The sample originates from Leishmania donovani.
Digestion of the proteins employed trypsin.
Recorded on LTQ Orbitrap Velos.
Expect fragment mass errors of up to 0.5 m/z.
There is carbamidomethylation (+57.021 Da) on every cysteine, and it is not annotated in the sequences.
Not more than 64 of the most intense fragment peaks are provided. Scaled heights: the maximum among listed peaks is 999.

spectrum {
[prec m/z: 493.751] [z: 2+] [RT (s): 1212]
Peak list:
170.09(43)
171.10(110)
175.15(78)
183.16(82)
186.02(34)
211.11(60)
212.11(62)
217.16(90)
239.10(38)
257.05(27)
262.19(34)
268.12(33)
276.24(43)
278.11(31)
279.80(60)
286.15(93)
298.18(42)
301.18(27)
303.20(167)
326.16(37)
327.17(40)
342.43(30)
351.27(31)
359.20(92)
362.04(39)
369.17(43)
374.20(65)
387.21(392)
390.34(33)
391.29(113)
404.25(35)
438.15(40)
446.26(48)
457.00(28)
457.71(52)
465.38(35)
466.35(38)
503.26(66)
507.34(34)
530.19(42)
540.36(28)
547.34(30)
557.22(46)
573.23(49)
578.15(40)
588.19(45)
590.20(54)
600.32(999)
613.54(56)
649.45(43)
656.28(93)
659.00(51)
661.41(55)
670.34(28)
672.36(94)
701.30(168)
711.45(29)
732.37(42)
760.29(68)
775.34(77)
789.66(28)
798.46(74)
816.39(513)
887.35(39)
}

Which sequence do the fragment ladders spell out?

At charge 2+, a precursor m/z of 493.751 gives a neutral mass of 985.487 Da.

The y ladder begins at 19.018 (water plus a proton) and is read from the C-terminus:
y1 175.15: +156.13 = R
y2 303.20: +128.05 = K/Q
y4 503.26: +200.06 = a mass that would fit A + E, or L/I + S, or T + V
y5 600.32: +97.06 = P
y6 701.30: +100.98 = T
y7 816.39: +115.09 = D
y8 887.35: +70.96 = A
Difference between MH+ and the last y ion: 99.14 = V

b ladder from the N-terminus, baseline proton = 1.007:
b2 171.10: +170.09 = a mass that would fit A + V, or G + L/I
b3 286.15: +115.05 = D
b4 387.21: +101.06 = T

What the steps support is VADTP{200.06}(K/Q)R; they leave the rest open.

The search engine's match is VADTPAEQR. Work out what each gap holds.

200.06 Da is AE, whose residues add up to 200.080.
Peptide mass: 985.483 Da (calculated).

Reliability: almost certain, 99%
Assigned peaks: y1 175.15, y2 303.20, y4 503.26, y5 600.32, y6 701.30, y7 816.39, y8 887.35, b2 171.10, b3 286.15, b4 387.21, y7-18 798.46, b3-18 268.12, b4-18 369.17, a4 359.20, a7 656.28